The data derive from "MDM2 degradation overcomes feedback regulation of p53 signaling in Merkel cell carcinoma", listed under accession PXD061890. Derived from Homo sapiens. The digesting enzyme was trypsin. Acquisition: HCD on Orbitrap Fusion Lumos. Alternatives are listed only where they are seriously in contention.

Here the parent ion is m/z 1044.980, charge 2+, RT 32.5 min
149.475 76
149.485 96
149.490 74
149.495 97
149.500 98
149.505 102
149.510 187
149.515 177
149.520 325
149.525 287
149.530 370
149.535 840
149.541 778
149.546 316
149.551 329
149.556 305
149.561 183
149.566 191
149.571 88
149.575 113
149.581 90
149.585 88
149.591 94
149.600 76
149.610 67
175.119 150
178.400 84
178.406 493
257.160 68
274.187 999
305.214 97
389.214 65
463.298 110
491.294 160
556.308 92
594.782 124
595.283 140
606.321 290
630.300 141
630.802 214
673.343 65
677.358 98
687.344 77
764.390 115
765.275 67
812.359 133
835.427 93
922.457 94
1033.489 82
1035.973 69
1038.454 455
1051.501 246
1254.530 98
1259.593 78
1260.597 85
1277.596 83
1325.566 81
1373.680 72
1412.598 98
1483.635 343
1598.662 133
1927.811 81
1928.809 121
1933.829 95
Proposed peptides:
* [+304.2071]-WDASASEPEYMEDVR - very high, 99%
Formula: C84[13C]7H134N20[15N]2O32S
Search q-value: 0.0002
Protein match: Mitofusin-1 (MFN1, Q8IWA4)
Protein positions: 239-253
Species: Homo sapiens
Residues the ladder does not order: P8-E9, Y10-E12
Peak assignments: 175.119 y1, 274.187 y2, 389.214 y3, 812.359 y6, 1038.454 y8, 1254.530 y10, 1325.566 y11, 1412.598 y12, 1483.635 y13, 1598.662 y14, 491.294 b1, 606.321 b2, 677.358 b3, 764.390 b4, 835.427 b5, 922.457 b6, 1051.501 b7, 1277.596 b9, 257.160 y2-17, 1033.489 b7-18, 1259.593 b9-18, 463.298 a1, 1035.973 p-18^2, 765.275 PEYMED internal, 305.214 whole tag, 1260.597 b9-18 13C